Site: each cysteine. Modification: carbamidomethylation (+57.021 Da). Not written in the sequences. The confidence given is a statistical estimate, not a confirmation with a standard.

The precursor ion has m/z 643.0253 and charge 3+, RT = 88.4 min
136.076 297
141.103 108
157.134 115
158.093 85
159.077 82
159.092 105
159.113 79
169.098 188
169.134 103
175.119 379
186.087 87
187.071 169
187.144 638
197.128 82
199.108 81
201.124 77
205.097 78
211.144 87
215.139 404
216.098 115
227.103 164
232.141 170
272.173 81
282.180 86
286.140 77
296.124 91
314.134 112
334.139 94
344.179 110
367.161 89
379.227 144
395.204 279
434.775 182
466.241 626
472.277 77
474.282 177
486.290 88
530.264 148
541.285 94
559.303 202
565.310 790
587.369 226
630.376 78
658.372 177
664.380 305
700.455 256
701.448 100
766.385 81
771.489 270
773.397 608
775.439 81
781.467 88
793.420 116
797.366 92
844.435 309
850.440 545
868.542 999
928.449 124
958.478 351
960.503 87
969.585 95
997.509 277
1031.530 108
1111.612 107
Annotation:
175.12  y1
474.28  y3
587.37  y4
700.46  y5
771.49  y6
868.54  y7
434.78  y7++
969.59  y8
201.12  b3++
559.30  b5
658.37  b6
773.40  b7
844.44  b8
958.48  b9
530.26  b10++
158.09  y1-NH3
630.38  a6
282.18  internal PAL
286.14  internal VDA
159.09  W immonium
ID: RLMASVDANTPALLWLR [0.99]
Modified residues: none
Chemical formula: C86H143N25O23S
Calculated monoisotopic mass: 1926.0509 Da
Precursor error: +1.6 ppm
Cleavages seen: 12 of 16
Source protein: Lipoprotein (MXAN_1162, Q1DD51)
Neutral mass: 1926.054 Da
Likely also present: TLEPESASLFGEVVAYGR/3 at m/z 642.33, with b2 215.14, y2 232.14, b3 344.18, y3 395.20, y4 466.24, y5 565.31, y6 664.38, y7 793.42, y8 850.44, y9 997.51

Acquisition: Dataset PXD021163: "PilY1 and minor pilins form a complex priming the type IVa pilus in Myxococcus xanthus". Taxonomy: Myxococcus xanthus DK 1622. Experimental condition: strain: DK1622 derivative. Digestion was done with trypsin. The instrument used was Q Exactive.